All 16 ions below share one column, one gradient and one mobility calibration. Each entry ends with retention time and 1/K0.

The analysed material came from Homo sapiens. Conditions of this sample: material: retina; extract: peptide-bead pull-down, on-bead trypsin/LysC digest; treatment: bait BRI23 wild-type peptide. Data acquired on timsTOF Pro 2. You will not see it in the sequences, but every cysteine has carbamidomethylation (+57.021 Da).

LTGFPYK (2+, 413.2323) RT 20.7 min; 1/K0 = 0.753
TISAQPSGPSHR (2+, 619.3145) RT 6.6 min; 1/K0 = 0.908
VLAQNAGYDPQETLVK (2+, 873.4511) RT 23.0 min; 1/K0 = 1.102
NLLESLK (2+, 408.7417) RT 25.8 min; 1/K0 = 0.778
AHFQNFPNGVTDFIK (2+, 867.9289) RT 33.3 min; 1/K0 = 1.113
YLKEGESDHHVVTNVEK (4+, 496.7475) RT 8.5 min; 1/K0 = 0.823
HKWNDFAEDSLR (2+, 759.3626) RT 20.2 min; 1/K0 = 1.047
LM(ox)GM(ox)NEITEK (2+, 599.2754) RT 22.5 min; 1/K0 = 0.916
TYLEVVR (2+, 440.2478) RT 19.7 min; 1/K0 = 0.818
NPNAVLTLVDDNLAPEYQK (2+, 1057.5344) RT 39.5 min; 1/K0 = 1.225
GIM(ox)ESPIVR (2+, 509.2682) RT 22.2 min; 1/K0 = 0.853
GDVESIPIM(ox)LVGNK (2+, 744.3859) RT 36.9 min; 1/K0 = 1.015
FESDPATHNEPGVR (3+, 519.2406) RT 10.0 min; 1/K0 = 0.830
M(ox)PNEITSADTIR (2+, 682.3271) RT 19.8 min; 1/K0 = 0.966
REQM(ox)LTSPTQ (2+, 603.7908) RT 12.0 min; 1/K0 = 0.905
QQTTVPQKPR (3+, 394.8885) RT 6.3 min; 1/K0 = 0.766